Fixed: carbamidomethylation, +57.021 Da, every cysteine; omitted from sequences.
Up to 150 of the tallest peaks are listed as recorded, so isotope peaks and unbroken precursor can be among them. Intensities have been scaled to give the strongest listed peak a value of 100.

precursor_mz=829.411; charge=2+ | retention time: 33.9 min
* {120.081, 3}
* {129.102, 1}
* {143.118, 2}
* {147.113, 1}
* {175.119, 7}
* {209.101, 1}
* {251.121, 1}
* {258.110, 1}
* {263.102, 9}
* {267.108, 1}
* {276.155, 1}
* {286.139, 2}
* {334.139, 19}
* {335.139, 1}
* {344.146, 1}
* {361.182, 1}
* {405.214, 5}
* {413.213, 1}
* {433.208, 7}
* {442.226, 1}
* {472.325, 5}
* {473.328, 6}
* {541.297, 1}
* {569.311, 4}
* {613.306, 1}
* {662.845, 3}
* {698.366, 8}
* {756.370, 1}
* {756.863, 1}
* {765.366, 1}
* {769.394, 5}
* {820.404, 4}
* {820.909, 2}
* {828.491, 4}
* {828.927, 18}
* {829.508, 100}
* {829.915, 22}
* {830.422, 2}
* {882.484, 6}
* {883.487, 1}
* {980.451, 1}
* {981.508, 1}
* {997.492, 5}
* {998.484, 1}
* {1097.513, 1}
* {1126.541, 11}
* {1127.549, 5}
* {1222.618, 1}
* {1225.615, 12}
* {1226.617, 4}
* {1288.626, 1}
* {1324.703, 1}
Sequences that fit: {"FDAVVEDIAERHEK": "secure"}
Calculated mass: 1656.8107 Da
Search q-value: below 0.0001
Source protein: Protein translocase subunit SecA (secA, Q0RR55)
Organism: Frankia alni
Precursor neutral mass: 1656.807 Da
Peak annotations:
  120.081 imm F
  129.102 y1-18
  147.113 y1
  263.102 b2
  267.108 int HE
  276.155 y2
  286.139 int DAV
  334.139 b3
  335.139 b3 iso1
  344.146 int VED
  405.214 a4
  413.213 y3
  433.208 b4
  569.311 y4
  613.306 y10^2
  662.845 y11^2
  698.366 y5
  756.370 b13^2
  769.394 y6
  820.404 prec-18^2
  820.909 prec-18^2 iso1
  882.484 y7
  883.487 y7 iso1
  997.492 y8
  1126.541 y9
  1127.549 y9 iso1
  1225.615 y10
  1226.617 y10 iso1
  1324.703 y11

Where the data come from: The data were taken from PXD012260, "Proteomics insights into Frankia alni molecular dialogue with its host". Organism: Frankia alni ACN14a. Experimental condition: strain: ACN14a. The digestion used trypsin. Note that the instrument was Q Exactive.